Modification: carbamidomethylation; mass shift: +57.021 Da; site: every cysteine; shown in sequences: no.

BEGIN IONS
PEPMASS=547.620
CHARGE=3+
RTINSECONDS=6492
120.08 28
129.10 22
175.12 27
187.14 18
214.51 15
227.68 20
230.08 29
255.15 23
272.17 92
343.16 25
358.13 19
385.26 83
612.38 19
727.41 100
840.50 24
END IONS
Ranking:
  GANDIQAMIDNILPR (prob. 0.99)
Intensity explained: 81%
Protein match: Cell division protein PomZ (pomZ, Q1DEM0)
Measured neutral mass: 1639.838 Da
Order not shown by the fragments: G1-D4, I5-M8, N11-I12
Interpreted peaks: 727.41 y6; 272.17 y2; 385.26 y3; 230.08 internal-ND; 175.12 y1; 343.16 internal-NDI; 840.50 y7; 255.15 y2-NH3; 358.13 b4; 612.38 y5

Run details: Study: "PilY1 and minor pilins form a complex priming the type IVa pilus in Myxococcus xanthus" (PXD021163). Sampled organism(s): Myxococcus xanthus DK 1622. Recorded for this sample: strain: DK1622 derivative. The peptides result from digestion with trypsin. The instrument in this experiment was Q Exactive.